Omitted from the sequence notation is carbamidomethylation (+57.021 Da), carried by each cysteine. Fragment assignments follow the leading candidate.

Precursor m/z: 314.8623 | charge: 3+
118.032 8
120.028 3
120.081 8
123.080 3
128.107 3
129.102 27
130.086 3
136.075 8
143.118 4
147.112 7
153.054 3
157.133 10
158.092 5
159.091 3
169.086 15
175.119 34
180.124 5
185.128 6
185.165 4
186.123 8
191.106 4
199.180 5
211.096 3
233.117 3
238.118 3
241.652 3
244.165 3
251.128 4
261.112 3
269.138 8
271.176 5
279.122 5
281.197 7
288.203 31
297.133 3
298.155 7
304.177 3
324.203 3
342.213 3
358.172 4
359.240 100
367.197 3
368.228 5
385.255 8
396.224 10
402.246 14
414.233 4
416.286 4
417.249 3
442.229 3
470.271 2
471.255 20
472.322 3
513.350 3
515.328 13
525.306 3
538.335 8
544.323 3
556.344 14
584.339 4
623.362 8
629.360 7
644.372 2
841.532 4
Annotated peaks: 175.119 y1 +R; 359.240 y3 +LA; 180.124 y3²⁺; 472.322 y4 +I; 841.532 y7 +LQQ; 471.255 b4; 584.339 b5 +I; 158.092 y1-NH3; 342.213 y3-NH3; 556.344 a5
Suggested sequence: TLQQILAR
Confidence in the match: 0.40
Alternatives: TLQQIALR 0.15; LADLGLALR picked at isotope +1 0.05
Precursor neutral mass: 941.565 Da

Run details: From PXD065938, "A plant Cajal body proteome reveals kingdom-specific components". The sample was prepared from Nicotiana benthamiana. The sample: material: leaf nuclear fractions and isolated Cajal bodies; extract: fluorescence-activated sorted nuclei and particles, crosslink reversed; method: label-free, Orbitrap Exploris 480, top20 HCD; pooled peak list. Proteins were digested with trypsin. The peak lists were processed by MaxQuant, which moves fragments of known charge to their 1+ m/z.